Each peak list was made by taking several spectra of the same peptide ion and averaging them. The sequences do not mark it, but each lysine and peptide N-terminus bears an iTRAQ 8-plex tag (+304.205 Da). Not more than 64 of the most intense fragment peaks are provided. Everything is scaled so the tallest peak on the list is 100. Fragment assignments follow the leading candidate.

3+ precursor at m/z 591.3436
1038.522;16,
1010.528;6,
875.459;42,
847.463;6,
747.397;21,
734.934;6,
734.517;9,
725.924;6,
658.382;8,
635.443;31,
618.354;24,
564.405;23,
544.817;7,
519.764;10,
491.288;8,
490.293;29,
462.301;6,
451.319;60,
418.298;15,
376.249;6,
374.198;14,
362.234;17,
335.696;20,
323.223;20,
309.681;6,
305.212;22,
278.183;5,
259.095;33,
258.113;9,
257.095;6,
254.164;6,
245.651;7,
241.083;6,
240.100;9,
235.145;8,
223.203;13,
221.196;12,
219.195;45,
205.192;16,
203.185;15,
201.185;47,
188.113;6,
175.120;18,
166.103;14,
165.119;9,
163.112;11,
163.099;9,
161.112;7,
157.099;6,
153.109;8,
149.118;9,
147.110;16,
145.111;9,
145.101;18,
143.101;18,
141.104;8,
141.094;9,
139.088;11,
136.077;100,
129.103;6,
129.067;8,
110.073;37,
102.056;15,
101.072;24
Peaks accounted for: 451.319 = y1 +K, 564.405 = y2 +L, 635.443 = y3 +A, 734.517 = y4 +V, 362.234 = b1 +G, 490.293 = b2 +Q, 618.354 = b3 +Q, 747.397 = b4 +E, 875.459 = b5 +Q, 1038.522 = b6 +Y, 462.301 = a2, 847.463 = a5, 1010.528 = a6, 101.072 = Q immonium, 102.056 = E immonium, 136.077 = Y immonium, 305.212 = whole tag, 491.288 = b2 isotope
Putative peptide: GQQEQYVALK
Conf.: confident, 99%
PTMs: only the fixed ones
Monoisotopic mass: 1771.0090 Da
Share of listed intensity explained: 44%
Bonds covered: 9 of 9
Protein match: ATP-binding protein Uup (uup, P43672)
Taxon: Escherichia coli

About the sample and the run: The sample analysed here came from Escherichia coli. For these spectra the fragmentation method was HCD.